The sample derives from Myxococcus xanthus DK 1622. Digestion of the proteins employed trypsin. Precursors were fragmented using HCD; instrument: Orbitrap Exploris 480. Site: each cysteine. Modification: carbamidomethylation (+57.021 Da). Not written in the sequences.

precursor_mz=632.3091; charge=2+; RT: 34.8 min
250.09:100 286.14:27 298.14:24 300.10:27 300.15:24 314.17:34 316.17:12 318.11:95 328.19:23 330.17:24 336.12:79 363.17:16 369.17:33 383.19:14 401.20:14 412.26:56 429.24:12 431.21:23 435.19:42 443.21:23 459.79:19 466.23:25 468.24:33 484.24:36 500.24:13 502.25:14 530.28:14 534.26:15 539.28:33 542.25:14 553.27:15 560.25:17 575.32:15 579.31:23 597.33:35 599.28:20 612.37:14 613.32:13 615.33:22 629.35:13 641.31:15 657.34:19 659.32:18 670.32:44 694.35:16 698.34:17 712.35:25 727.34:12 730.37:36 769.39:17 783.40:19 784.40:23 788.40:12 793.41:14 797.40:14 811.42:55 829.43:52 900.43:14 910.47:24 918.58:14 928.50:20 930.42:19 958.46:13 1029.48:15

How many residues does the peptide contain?
12 residues.

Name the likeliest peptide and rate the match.
GLETTLDVVEGM
Certainty: 0.99

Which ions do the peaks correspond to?
336.12: y3
435.19: y4
534.26: y5
300.15: b3
401.20: b4
502.25: b5
615.33: b6
730.37: b7
829.43: b8
928.50: b9
318.11: y3-H2O
383.19: b4-H2O
484.24: b5-H2O
597.33: b6-H2O
712.35: b7-H2O
811.42: b8-H2O
910.47: b9-H2O
286.14: int(VEG)
314.17: int(DVV)
328.19: int(LDV)
330.17: int(TLD)
429.24: int(TLDV)
431.21: int(TTLD)
443.21: int(DVVE)